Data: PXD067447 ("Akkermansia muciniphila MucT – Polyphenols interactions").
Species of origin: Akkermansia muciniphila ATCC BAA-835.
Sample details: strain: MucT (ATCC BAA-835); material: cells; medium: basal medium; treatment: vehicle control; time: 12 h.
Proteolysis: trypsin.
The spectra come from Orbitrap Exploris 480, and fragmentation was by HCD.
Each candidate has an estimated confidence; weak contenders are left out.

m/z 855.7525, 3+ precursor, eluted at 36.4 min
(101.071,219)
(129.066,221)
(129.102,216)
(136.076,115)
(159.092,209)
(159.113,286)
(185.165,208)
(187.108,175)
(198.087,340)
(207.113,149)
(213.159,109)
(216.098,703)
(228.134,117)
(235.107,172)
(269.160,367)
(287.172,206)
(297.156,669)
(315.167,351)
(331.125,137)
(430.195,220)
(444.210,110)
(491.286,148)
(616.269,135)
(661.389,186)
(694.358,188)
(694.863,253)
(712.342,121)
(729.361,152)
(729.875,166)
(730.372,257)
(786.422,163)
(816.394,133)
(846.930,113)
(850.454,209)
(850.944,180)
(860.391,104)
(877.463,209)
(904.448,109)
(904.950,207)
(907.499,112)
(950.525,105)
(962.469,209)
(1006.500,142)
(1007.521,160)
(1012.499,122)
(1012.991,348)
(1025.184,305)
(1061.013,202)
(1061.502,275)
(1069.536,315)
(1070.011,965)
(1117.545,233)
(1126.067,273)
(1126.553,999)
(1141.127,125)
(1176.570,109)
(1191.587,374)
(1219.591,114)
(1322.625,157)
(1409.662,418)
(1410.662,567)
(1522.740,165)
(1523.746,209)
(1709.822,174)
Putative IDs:
1. GASVINTDVWLSMGQESEGLSKEK 0.99
Intensity explained: 43% | Cleavages seen: 12 of 23 | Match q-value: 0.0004 | Protein: Ornithine carbamoyltransferase (arcB, B2UML6) | Position in protein: 213-236 | Measured neutral mass: 2564.236 Da
Peak annotations: 216.098 = b(3), 297.156 = b(4)-H2O, 1410.662 = y(13) M+1, 1409.662 = y(13), 1191.587 = y(11), 315.167 = b(4), 198.087 = b(3)-H2O, 1117.545 = y(10)-NH3, 129.066 = b(2), 430.195 = int. NTDV, 101.071 = a(2), 129.102 = y(1)-H2O, 159.092 = imm(W), 877.463 = y(8), 1523.746 = y(14) M+1, 904.950 = y(16)^2 M+1, 287.172 = a(4), 661.389 = y(6), 1522.740 = y(14), 1322.625 = y(12), 491.286 = y(4), 1006.500 = y(9), 331.125 = int. NTD, 444.210 = int. INTD, 904.448 = y(16)^2